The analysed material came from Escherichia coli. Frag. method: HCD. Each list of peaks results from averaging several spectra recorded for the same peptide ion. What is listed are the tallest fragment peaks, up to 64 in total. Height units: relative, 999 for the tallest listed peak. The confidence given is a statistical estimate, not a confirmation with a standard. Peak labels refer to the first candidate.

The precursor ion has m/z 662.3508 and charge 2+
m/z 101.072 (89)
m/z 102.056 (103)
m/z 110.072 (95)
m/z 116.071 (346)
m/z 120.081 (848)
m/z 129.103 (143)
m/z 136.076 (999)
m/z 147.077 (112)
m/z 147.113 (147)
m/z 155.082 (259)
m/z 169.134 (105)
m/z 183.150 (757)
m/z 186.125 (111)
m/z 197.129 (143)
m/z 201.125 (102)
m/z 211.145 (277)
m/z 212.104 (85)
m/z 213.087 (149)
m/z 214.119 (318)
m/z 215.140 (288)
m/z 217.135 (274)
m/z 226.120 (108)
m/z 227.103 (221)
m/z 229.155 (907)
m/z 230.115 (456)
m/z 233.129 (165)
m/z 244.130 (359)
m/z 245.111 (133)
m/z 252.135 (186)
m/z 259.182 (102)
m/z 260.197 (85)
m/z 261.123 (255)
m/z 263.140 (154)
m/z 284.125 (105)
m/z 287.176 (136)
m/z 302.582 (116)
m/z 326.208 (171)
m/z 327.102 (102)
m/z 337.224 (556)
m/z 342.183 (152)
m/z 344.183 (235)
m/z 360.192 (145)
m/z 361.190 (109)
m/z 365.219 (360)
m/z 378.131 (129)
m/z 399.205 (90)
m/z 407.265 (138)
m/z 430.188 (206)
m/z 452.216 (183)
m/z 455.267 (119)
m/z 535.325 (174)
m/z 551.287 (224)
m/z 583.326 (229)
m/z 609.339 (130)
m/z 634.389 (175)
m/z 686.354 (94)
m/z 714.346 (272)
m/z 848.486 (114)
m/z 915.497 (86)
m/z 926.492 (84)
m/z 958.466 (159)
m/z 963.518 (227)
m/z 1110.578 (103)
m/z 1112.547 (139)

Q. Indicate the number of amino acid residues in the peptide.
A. 12 residues.

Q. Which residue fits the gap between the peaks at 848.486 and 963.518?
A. A residue mass of 115.027, that of aspartate (D), matches the observed gap of 115.032.

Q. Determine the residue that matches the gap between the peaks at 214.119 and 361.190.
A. They sit 147.071 apart, and that matches phenylalanine (F) (residue mass 147.068).

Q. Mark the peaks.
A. 147.113 (y1) | 260.197 (y2) | 407.265 (y3) | 535.325 (y5) | 634.389 (y6) | 848.486 (y8) | 963.518 (y9) | 1110.578 (y10) | 214.119 (b2) | 361.190 (b3) | 129.103 (y1-H2O) | 186.125 (a2) | 120.081 (immonium F)

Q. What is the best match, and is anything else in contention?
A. [Carbamyl]-GLFDDVVGAFLK
How sure: 0.99
Lower-ranked matches: -

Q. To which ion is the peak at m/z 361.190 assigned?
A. m/z: 361.190 | Ion: b3 | Description: the first 3 residues (GLF), charge 1+

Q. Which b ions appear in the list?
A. b2 and b3.

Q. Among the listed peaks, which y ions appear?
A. y1, y2, y3, y5, y6, y8, y9 and y10.